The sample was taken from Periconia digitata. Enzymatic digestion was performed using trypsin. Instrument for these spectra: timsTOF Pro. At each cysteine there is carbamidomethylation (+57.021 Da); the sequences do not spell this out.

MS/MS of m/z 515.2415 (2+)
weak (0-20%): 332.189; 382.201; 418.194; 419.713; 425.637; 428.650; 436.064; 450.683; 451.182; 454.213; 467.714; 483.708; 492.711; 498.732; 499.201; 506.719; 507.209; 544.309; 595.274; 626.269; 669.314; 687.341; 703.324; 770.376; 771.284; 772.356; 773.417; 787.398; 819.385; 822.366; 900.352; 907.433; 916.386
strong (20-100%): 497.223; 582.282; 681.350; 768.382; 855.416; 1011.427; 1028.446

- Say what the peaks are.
  332.189: y4; 582.282: y6; 681.350: y7; 768.382: y8; 855.416: y9

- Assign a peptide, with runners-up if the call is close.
  SSSSVSYAGGK - firm, 99%

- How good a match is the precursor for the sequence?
  The calculated m/z comes out at 515.2460, for an error of -8.7 ppm.

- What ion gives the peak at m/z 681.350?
  Peak m/z 681.350 -> y7: the last 7 residues (VSYAGGK), charge 1+.

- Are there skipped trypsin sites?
  Zero.